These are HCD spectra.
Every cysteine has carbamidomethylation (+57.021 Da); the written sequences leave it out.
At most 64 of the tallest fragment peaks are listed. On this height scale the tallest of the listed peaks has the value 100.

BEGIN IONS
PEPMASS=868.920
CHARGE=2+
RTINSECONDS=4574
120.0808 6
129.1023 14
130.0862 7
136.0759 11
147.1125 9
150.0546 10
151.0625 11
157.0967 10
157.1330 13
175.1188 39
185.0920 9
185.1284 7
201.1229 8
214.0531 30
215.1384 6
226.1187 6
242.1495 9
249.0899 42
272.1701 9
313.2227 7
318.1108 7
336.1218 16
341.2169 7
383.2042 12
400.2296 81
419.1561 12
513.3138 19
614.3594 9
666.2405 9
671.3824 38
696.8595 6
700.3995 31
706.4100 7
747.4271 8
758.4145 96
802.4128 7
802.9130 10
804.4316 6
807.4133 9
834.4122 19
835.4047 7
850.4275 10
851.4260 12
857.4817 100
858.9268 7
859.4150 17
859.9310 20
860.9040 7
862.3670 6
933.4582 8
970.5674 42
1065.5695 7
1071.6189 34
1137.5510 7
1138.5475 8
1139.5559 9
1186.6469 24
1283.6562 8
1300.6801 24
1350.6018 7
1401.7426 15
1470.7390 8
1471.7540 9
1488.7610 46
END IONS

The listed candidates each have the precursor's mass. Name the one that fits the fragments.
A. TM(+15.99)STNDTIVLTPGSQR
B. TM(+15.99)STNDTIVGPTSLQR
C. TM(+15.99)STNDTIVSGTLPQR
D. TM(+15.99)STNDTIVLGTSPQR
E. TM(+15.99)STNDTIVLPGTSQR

C; TM(+15.99)STNDTIVSGTLPQR. b and y ion matches: 12 for A, 12 for B, 16 for C, 13 for D and 12 for E.

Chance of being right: 99%
Interpreted peaks: {"y8": 857.4817, "y7": 758.4145, "y3": 400.2296, "y14": 1488.7610, "b2": 249.0899, "y9": 970.5674, "y1": 175.1188, "y6": 671.3824, "y10": 1071.6189, "y11": 1186.6469, "y12": 1300.6801, "y4": 513.3138, "b3": 336.1218, "y13": 1401.7426, "b4-H2O": 419.1561, "y3-NH3": 383.2042, "b2-CH4SO": 185.0920, "b6": 666.2405, "y5": 614.3594, "y12-NH3": 1283.6562, "b3-H2O": 318.1108, "int(TI)": 215.1384, "b8-H2O": 862.3670, "int(PQ)": 226.1187}